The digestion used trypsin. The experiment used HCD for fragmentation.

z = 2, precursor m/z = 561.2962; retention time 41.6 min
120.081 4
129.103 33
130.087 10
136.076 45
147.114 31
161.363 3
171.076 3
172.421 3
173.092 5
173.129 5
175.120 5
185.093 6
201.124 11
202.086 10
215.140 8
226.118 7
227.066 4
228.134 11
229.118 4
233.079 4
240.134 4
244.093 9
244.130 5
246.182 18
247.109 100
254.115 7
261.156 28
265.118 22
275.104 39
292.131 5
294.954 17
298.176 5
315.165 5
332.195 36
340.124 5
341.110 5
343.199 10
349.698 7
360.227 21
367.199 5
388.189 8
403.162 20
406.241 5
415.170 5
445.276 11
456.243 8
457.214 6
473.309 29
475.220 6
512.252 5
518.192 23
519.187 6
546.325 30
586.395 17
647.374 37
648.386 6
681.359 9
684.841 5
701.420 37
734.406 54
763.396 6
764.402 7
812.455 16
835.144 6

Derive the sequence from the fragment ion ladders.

From precursor m/z 561.2962 and charge 2+, the neutral mass comes to 1120.578 Da.

In the y series, reading runs from the C-terminus and begins at water plus a proton (19.018):
y1 147.114: +128.096 = K
y2 261.156: +114.042 = N
y3 332.195: +71.039 = A
y4 445.276: +113.081 = L/I
y5 546.325: +101.049 = T
y6 647.374: +101.049 = T
y7 734.406: +87.032 = S
Gap from the last y ion to MH+: 387.18 = a gap of unknown composition

Here is the b series, read from the N-terminus and starting from a proton (1.007):
b ion 275.104: +274.097 = a gap of unknown composition
b ion 388.189: +113.085 = L/I
b ion 475.220: +87.031 = S

What the steps support is [gap 274.097]LSTTLANK; they leave the rest open. Leu and Ile weigh the same, so both are written L.

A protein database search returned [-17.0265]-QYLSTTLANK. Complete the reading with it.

[-17.0265]-QY weighs 274.095, for the gap of 274.097.
Total: 1120.576 Da calculated, 1120.578 Da from the precursor.

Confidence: secure, 99%
Marked peaks: 247.109: a2; 734.406: y7; 136.076: imm Y; 275.104: b2; 647.374: y6; 332.195: y3; 129.103: y1-H2O; 147.114: y1; 546.325: y5; 261.156: y2; 445.276: y4; 201.124: LS internal; 130.087: y1-NH3; 388.189: b3; 215.140: TL internal; 475.220: b4; 457.214: b4-H2O; 173.129: LS-CO internal; 244.130: y2-NH3; 315.165: y3-NH3